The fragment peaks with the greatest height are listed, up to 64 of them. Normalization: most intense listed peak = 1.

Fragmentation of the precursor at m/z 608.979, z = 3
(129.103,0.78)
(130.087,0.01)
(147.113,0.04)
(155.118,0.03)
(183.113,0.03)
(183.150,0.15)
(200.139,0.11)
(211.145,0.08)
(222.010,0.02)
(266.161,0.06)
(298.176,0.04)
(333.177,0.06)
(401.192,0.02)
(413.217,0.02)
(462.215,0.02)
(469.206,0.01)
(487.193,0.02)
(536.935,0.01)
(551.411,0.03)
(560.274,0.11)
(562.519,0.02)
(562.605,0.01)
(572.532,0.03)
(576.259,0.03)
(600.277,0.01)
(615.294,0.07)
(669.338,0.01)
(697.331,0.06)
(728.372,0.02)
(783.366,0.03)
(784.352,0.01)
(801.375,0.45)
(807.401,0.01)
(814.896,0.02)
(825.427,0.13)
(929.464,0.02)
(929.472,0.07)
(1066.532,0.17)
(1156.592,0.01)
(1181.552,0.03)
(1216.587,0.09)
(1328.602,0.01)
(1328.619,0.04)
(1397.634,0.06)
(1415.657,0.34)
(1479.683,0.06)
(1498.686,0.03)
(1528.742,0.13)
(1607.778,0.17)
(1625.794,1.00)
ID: AKPLSFDHKPQNEGEK
Conf.: 99%
Mods: none
Bonds covered: 12 of 15
Protein match: Protein phosphatase 2C homolog 2 (SMACR_06516, A0A8S8ZGC1)
Location: 156-171
Measured neutral mass: 1823.915 Da
Stretches of unproven order: A1-K2, P10-Q11, G14-E15
Labelled peaks: y1+ (147.113) | y3+ (333.177) | y4+ (462.215) | y5+ (576.259) | y7+ (801.375) | y7++ (401.192) | y8+ (929.472) | y9+ (1066.532) | y10+ (1181.552) | y11+ (1328.619) | y12+ (1415.657) | y13+ (1528.742) | y14+ (1625.794) | b2+ (200.139) | y1-H2O+ (129.103) | y1-NH3+ (130.087) | y7-H2O+ (783.366) | y7-NH3+ (784.352) | y12-H2O+ (1397.634) | y14-H2O+ (1607.778) | b2-NH3+ (183.113) | int PL-CO (183.150) | int PL (211.145) | int HK (266.161) | int PLS (298.176) | int PQNE (469.206) | int SFDH (487.193) | int PLSFD (560.274) | int PLSFDH (697.331)

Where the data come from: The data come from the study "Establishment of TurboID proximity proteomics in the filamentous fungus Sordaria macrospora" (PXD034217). The sample originates from Sordaria macrospora. Recorded for this sample: material: mycelium; medium: Sordaria Westergaard's medium with 50 nM biotin and 40 mg/L arginine; time: 4 days growth; treatment: biotin boost 10 µM, 30 min; extract: biotin affinity purification (Strep-Tactin). The proteins underwent trypsin digestion. Note that the instrument was Q Exactive HF. These are deconvoluted peaks, so an ion of higher charge, the precursor included, can appear at its 1+ m/z.